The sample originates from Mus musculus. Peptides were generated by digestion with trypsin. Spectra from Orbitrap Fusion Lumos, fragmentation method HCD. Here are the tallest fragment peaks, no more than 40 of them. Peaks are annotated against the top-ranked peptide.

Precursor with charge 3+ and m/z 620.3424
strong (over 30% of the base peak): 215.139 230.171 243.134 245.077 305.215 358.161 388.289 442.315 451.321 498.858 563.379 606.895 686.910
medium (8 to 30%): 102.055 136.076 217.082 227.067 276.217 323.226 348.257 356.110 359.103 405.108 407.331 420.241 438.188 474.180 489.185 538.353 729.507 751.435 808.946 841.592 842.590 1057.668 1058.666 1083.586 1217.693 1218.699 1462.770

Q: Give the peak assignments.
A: immonium E = 102.055; a2 = 215.139; internal SE = 217.082; internal ED-H2O = 227.067; b2 = 243.134; internal ED = 245.077; tag ion = 305.215; b3 = 358.161; internal DEC[+57.0215] = 405.108; y2^2 = 442.315; y1 = 451.321; y3^2 = 498.858; y4^2 = 563.379; y5^2 = 606.895; y6^2 = 686.910; y7^2 = 751.435; y8^2 = 808.946

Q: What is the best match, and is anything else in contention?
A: LEDEC[+57.0215]SELK[+304.2071]K[+304.2071], secure

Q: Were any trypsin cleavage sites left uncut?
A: Missed cleavages: 1; C-terminal to K9.